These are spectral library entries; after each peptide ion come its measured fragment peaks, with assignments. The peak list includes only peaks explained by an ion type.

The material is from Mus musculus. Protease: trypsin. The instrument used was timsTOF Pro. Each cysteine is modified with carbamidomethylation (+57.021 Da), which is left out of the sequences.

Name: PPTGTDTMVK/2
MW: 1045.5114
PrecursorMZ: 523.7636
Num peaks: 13
478.268 5 y4
514.761 7 prec-H2O(2+)
569.256 15 b6
670.307 17 b7
751.366 11 y7
773.355 7 a8
783.336 8 b8-H2O
801.346 25 b8
852.413 24 y8
872.418 3 a9
900.412 9 b9
949.462 55 y9
1046.522 100 prec
Match confidence: 99%

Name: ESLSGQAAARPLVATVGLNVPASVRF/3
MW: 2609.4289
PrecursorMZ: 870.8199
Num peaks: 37
312.158 3 b3-H2O
338.693 3 y6(2+)
399.189 3 b4-H2O
584.275 6 b6-H2O
602.277 7 b6
655.314 6 b7-H2O
673.313 8 b7
676.377 100 y6
726.353 4 b8-H2O
758.418 6 y7-NH3
775.445 24 y7
815.389 3 b9
889.490 29 y8
909.498 3 b19-H2O(2+)
968.039 4 b20(2+)
971.498 11 b10
1002.576 6 y9
1059.597 33 y10
1141.144 5 y23(2+)
1158.656 4 y11
1259.715 3 y12
1280.705 11 b13
1333.716 7 b14-H2O
1434.774 31 b15-H2O
1452.778 17 b15
1534.836 4 b16-NH3
1551.860 6 b16
1590.885 10 b17-H2O
1608.874 28 b17
1796.066 6 y17
1835.994 10 b19
1917.061 9 b20-H2O
1935.070 18 b20
1938.127 25 y19
2009.169 23 y20
2137.237 11 y21
2194.249 23 y22
Match confidence: 99%

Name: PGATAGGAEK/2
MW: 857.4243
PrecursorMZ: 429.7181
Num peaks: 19
226.121 2 b3
258.141 2 y2-H2O
327.167 3 b4
398.210 5 b5
404.220 6 y4
461.235 17 y5
532.270 17 y6
555.286 3 a8
565.272 4 b8-H2O
583.288 5 b8
615.310 2 y7-H2O
633.317 30 y7
684.332 2 a9
686.350 4 y8-H2O
704.358 36 y8
712.320 4 b9
743.365 10 y9-H2O
761.378 100 y9
858.432 69 prec
Match confidence: 99%